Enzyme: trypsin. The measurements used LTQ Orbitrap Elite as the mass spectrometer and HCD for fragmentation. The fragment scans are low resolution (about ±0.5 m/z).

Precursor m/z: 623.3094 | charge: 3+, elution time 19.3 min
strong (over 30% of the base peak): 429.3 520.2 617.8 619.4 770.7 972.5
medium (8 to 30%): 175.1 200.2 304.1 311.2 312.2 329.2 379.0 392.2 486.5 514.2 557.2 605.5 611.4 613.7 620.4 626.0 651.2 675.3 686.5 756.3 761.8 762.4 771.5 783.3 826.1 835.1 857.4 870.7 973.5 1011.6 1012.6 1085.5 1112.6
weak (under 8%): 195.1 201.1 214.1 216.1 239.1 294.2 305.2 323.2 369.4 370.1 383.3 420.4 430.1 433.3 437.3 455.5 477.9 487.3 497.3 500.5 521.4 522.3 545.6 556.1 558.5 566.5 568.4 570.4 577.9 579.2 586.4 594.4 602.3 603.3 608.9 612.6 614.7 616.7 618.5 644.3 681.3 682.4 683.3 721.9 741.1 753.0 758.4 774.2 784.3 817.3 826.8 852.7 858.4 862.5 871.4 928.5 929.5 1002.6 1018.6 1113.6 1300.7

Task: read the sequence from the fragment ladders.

Taking the precursor at m/z 623.3094 with its charge of 3+, we get a neutral mass of 1866.906 Da.

y fragments, read from the C-terminus, starting with one water and one proton (19.018):
y1 175.1: +156.1 = R
y2 304.1: +129.0 = E
y3 433.3: +129.2 = E
y4 520.2: +86.9 = S
y5 619.4: +99.2 = V
y6 756.3: +136.9 = H
y7 857.4: +101.1 = T
y8 972.5: +115.1 = D
y9 1085.5: +113.0 = L/I
y11 1300.7: +215.2 = perhaps K/Q + S, or N + T (order unknown)
Going from the last y ion to the whole peptide (MH+): 567.2 = an unread stretch

Here is the b series, read from the N-terminus and starting from a proton (1.007):
b2 200.2: +199.2 = perhaps A + K/Q (order unknown)
b3 329.2: +129.0 = E
b5 497.3: +168.1 = perhaps A + P (order unknown)
b6 568.4: +71.1 = A
b7 682.4: +114.0 = N
b ion 1011.6: +329.2 = an unread stretch
b ion 1112.6: +101.0 = T

Given the precursor mass, the b ion at 682.4 and the y ion at 1085.5 break bonds that are 101.0 apart: T

That gives {199.2}E{168.1}ANTLDTHVSEER; these steps do not settle the rest. Any L could be I.

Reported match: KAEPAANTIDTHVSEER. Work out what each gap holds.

199.2: KA, 199.132 by calculation
168.1: PA, 168.090 by calculation
The whole peptide comes to 1866.907 Da, against 1866.906 measured.

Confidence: 0.99
What each peak is: y1 175.1; b2 200.2; y2 304.1; b3-H2O 311.2; b3 329.2; y6++ 379.0; b8++ 392.2; y7++ 429.3; y3 433.3; b5 497.3; y14+++ 514.2; y4 520.2; y4 isotope 521.4; y15+++ or b11++ 557.2; b6 568.4; y5-NH3 602.3; y5 619.4; y5 isotope 620.4; y11++ 651.2; b13++ 675.3; b7 682.4; y12++ 686.5; y13++ 721.9; y6 756.3; y14++ 770.7; b8 or b15++ 783.3; y15++ 835.1; y7 857.4; y7 isotope 858.4; y16++ 870.7; y8 972.5; y8 isotope 973.5; b10 1011.6; b10 isotope 1012.6; y9 1085.5; b11 1112.6; b11 isotope 1113.6; y11 1300.7